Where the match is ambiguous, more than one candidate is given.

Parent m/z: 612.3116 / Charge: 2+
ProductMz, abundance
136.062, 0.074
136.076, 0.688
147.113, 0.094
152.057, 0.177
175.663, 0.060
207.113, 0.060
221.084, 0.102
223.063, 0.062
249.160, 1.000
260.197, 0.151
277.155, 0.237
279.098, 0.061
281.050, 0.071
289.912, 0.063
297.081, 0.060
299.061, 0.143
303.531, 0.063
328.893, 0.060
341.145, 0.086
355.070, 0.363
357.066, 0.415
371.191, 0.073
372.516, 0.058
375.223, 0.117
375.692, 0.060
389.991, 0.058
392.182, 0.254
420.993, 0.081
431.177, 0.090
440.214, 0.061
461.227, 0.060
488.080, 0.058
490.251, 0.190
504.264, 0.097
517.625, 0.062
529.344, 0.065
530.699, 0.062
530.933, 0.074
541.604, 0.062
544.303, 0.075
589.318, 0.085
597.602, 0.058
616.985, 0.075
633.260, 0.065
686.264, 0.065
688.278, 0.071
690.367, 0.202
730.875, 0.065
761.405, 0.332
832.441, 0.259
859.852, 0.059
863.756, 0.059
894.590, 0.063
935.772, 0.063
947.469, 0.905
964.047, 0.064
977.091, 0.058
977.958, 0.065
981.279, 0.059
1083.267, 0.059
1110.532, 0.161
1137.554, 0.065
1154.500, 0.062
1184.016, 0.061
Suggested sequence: LYDAATVDDIK
ID confidence: 0.99
Formula: C54H86N12O20
Precursor mass error: +0.4 ppm
Explained intensity: 55%
Cleavages seen: 10 of 10
Organism: Chlamydomonas reinhardtii
Measured neutral mass: 1222.609 Da
Peaks accounted for:
147.113: y1
260.197: y2
375.223: y3
490.251: y4
589.318: y5
690.367: y6
761.405: y7
832.441: y8
947.469: y9
1110.532: y10
277.155: b2
392.182: b3
249.160: a2
279.098: internal YD
431.177: internal TVDD
136.076: imm(Y)

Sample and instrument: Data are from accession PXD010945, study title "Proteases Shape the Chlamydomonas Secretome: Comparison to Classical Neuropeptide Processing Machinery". The analysed material came from Chlamydomonas reinhardtii. Soluble secretome of mating Chlamydomonas reinhardtii gametes (plus and minus mixed) was analysed to find proteases and cleaved extracellular matrix proteins such as pherophorins. Proteins were fractionated by SDS-PAGE gel slices and identified by LC-MS/MS. Runs are replicate secretome preparations without a comparison between conditions. The sample: material: soluble secretome of mating gametes; extract: SDS-PAGE gel slice, tryptic digest. Enzyme: trypsin. Instrument: Orbitrap Fusion.